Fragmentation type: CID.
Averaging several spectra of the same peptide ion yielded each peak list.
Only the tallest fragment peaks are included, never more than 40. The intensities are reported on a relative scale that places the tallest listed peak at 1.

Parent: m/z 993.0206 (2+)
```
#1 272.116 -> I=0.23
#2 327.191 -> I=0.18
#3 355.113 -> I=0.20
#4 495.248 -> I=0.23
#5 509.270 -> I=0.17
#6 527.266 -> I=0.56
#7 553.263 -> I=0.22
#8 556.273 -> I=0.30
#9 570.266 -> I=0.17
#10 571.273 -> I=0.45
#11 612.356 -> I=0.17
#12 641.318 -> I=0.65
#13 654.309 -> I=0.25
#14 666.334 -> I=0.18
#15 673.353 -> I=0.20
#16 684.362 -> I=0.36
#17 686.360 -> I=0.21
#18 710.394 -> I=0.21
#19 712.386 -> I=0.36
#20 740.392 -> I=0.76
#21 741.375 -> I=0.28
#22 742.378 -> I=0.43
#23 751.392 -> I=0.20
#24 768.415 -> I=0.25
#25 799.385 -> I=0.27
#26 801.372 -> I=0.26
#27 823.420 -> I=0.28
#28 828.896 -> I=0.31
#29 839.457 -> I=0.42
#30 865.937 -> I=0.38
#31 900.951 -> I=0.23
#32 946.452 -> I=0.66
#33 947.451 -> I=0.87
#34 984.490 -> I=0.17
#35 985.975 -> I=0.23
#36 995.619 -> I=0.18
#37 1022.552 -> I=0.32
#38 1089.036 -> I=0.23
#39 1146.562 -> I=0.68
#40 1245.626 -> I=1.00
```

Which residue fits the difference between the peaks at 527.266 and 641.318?
Gap of 114.052 observed, consistent with residue mass 114.043 for asparagine (N).

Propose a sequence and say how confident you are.
LAAAAENVVSIFDIETHGK
Conf.: high

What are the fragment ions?
272.116 int(AAE)
327.191 b4
509.270 b6-18
527.266 b6
553.263 y5-18
571.273 y5
641.318 b7
666.334 y6-18
684.362 y6
712.386 a8
740.392 b8
799.385 y7
839.457 b9
900.951 y17^2
946.452 y8
984.490 parent-17^2
1022.552 b11-17
1146.562 y10
1245.626 y11